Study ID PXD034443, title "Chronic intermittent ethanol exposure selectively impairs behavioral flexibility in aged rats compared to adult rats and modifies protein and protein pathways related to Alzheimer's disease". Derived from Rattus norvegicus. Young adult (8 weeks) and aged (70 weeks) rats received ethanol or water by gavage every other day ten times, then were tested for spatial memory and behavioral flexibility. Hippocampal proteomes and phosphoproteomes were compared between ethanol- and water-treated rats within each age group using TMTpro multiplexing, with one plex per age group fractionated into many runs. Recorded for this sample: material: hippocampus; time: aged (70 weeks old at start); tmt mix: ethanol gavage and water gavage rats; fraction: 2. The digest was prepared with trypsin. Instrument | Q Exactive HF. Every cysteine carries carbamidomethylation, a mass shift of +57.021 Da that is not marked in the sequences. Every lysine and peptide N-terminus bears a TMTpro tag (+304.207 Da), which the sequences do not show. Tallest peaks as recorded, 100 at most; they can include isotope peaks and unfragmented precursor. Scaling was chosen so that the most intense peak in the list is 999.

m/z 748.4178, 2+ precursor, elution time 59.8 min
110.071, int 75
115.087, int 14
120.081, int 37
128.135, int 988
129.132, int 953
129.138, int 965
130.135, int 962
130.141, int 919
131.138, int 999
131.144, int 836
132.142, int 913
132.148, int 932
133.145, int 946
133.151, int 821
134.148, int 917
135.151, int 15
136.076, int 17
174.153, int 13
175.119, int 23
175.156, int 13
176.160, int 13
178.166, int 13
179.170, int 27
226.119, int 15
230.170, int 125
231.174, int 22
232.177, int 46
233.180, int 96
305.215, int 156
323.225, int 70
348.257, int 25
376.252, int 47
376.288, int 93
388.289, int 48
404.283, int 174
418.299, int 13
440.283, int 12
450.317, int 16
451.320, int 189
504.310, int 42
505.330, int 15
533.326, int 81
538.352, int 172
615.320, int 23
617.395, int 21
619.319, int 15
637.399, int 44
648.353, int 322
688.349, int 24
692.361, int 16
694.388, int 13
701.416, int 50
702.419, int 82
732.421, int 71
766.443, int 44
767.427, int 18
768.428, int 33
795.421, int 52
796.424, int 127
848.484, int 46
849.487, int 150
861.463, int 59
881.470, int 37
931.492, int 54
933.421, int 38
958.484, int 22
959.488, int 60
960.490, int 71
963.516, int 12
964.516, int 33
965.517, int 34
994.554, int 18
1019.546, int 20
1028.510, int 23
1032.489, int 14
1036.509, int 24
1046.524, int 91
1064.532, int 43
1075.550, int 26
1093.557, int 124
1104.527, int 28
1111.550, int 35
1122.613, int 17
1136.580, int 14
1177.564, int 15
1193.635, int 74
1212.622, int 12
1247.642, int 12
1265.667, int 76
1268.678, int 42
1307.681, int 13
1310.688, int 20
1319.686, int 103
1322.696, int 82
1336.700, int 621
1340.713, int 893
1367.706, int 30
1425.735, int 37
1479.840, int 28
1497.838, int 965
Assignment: VEDFYSK [confident]
Modified residues: only the fixed ones | Chemical formula: C57[13C]14H108N10[15N]4O20 | Monoisotopic mass: 1494.8215 Da | Precursor error: -0.3 ppm | Share of listed intensity explained: 70% | Bonds covered: 6 of 6 | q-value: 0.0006 | Species: Rattus norvegicus | Neutral mass: 1494.821 Da | Stretches of unproven order: none
Peak labels: 120.081 = immonium F | 128.135 = reporter | 129.132 = reporter | 129.138 = reporter | 130.135 = reporter | 130.141 = reporter | 131.138 = reporter | 131.144 = reporter | 132.142 = reporter | 132.148 = reporter | 133.145 = reporter | 133.151 = reporter | 134.148 = reporter | 135.151 = reporter | 136.076 = immonium Y | 305.215 = cleaved tag | 376.288 = a1 | 404.283 = b1 | 451.320 = y1 | 505.330 = a2 | 533.326 = b2 | 538.352 = y2 | 648.353 = b3 | 701.416 = y3 | 767.427 = a4 | 795.421 = b4 | 848.484 = y4 | 958.484 = b5 | 963.516 = y5